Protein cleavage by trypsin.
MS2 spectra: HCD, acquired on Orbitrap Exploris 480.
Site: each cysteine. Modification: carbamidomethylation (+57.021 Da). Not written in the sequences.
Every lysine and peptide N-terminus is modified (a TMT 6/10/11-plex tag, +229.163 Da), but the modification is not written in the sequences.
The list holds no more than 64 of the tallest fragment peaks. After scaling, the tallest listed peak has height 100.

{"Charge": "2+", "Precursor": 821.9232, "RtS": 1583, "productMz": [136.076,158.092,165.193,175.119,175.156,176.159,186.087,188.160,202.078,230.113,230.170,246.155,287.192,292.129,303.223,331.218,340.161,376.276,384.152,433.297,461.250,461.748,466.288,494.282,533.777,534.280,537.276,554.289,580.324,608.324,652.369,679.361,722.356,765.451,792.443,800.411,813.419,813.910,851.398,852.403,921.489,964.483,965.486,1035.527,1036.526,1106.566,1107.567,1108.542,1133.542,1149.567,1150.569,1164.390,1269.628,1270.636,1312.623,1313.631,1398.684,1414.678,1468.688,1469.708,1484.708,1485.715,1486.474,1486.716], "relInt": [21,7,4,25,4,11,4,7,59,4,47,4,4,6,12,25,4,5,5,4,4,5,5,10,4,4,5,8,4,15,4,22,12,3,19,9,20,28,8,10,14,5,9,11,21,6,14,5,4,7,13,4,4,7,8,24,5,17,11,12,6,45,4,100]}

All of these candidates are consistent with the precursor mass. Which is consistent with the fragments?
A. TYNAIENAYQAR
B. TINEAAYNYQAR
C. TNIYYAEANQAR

A (TYNAIENAYQAR). Matching the b and y ions to the spectrum gives 17 for A, 7 for B and 5 for C.

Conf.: secure, 99%
Assigned peaks:
* 136.076 = imm(Y)
* 158.092 = y1-NH3
* 175.119 = y1
* 230.170 = tag ion
* 246.155 = y2
* 303.223 = a1
* 331.218 = b1
* 466.288 = a2
* 494.282 = b2
* 537.276 = y4
* 580.324 = a3
* 608.324 = b3
* 679.361 = b4
* 722.356 = y6
* 792.443 = b5
* 851.398 = y7
* 921.489 = b6
* 964.483 = y8
* 1035.527 = b7
* 1106.566 = b8
* 1149.567 = y10
* 1269.628 = b9
* 1312.623 = y11